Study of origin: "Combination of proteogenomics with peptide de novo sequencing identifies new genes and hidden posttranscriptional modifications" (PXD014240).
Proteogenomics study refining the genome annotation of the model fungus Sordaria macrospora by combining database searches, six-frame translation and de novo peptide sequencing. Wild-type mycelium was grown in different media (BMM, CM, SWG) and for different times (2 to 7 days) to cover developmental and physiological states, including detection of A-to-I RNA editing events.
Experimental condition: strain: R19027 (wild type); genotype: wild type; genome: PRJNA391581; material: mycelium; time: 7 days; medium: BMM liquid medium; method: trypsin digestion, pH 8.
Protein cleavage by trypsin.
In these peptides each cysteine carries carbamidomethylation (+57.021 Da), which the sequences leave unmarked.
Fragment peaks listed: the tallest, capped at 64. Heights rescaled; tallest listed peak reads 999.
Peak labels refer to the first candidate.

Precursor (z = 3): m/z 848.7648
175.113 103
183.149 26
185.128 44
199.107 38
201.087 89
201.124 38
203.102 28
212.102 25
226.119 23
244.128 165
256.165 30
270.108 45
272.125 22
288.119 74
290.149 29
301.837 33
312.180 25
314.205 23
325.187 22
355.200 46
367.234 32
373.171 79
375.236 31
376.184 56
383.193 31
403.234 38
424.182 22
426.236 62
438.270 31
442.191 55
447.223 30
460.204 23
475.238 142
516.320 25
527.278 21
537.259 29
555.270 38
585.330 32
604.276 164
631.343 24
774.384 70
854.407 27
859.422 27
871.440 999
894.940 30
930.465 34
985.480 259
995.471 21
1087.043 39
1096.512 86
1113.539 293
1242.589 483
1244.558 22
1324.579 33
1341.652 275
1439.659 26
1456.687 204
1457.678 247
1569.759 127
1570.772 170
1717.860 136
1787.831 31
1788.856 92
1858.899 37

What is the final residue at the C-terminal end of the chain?
That is arginine (R).

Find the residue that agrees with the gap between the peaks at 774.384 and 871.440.
A gap of 97.056 fits proline (P), residue mass 97.053.

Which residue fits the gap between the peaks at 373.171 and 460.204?
They sit 87.033 apart, and that matches serine (S) (residue mass 87.032).

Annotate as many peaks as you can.
871.440 y7
1242.589 y10
1113.539 y9
1341.652 y11
985.480 y8
1457.678 y12 M+1
1456.687 y12
1570.772 y13 M+1
244.128 b3
604.276 y4
475.238 y3
1569.759 y13
201.087 int AE
1096.512 y9-NH3
373.171 b4
288.119 int AES
774.384 y6
376.184 int FLD
442.191 b5-H2O
270.108 int AES-H2O
185.128 int LA
403.234 int LAAF
201.124 int SI
555.270 b6-H2O
1858.899 y16
256.165 int LAA
447.223 int AFLD
290.149 int AAF
854.407 y7-NH3
1439.659 y12-NH3
212.102 int NP
312.180 y2
226.119 b3-H2O
460.204 b5
314.205 int SIL
272.125 int AAE

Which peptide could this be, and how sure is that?
TAAESILAAFLDVEQNPGIEYHR (very high, 99%)

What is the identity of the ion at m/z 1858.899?
That's y16 at m/z 1858.899, in other words the last 16 residues (AAFLDVEQNPGIEYHR), charge 1+.

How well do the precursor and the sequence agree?
Compared with the calculated m/z (848.7625), the error amounts to +2.7 ppm.